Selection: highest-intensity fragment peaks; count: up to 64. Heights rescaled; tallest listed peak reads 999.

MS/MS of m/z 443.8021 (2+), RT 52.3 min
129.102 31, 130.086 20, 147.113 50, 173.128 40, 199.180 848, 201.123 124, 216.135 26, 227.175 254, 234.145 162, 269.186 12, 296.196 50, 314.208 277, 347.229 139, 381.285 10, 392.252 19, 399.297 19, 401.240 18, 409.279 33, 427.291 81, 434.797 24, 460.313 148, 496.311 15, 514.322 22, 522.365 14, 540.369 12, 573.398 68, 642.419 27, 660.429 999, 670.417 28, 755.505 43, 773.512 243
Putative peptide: LLSILLSK (confident, 98%)
Modifications: none
Formula: C42H79N9O11
Share of listed intensity explained: 96%
Neutral mass: 885.590 Da
Annotation:
- 147.113: y_1
- 234.145: y_2
- 347.229: y_3
- 460.313: y_4
- 573.398: y_5
- 660.429: y_6
- 773.512: y_7
- 227.175: b_2
- 314.208: b_3
- 427.291: b_4
- 129.102: y_1-H2O
- 130.086: y_1-NH3
- 216.135: y_2-H2O
- 642.419: y_6-H2O
- 755.505: y_7-H2O
- 296.196: b_3-H2O
- 409.279: b_4-H2O
- 522.365: b_5-H2O
- 199.180: a_2
- 399.297: a_4
- 434.797: p-H2O^2+
- 173.128: int(LS-CO)
- 201.123: int(LS)

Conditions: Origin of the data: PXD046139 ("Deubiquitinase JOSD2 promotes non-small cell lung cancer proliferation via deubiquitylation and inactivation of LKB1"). Organism of origin: Homo sapiens. The sample: material: cell lysate affinity pull-down. Proteins were cut into peptides with trypsin. Spectra were recorded on Q Exactive Plus using HCD fragmentation.